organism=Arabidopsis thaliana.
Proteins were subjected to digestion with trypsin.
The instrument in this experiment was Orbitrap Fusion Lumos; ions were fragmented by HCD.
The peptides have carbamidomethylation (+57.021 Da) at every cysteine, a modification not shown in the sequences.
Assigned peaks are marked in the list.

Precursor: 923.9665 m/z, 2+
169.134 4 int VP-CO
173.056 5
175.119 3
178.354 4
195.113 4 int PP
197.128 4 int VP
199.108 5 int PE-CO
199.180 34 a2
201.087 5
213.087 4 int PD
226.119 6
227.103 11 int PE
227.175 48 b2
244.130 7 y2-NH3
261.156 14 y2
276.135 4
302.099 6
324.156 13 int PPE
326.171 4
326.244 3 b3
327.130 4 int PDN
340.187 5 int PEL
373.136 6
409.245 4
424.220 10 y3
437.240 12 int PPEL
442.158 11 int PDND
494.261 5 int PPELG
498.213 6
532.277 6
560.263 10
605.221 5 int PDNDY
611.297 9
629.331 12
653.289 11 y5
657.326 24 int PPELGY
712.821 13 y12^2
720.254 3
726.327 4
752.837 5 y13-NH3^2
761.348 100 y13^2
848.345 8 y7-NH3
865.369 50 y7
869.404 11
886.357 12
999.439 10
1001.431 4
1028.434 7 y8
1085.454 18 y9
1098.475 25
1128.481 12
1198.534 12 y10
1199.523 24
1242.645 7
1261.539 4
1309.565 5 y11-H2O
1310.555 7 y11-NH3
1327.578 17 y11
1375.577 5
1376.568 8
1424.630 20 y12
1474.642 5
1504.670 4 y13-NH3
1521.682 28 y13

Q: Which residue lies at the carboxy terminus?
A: That is lysine (K).

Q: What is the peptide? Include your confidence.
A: IIVPPELGYPDNDYNK
Confidence: almost certain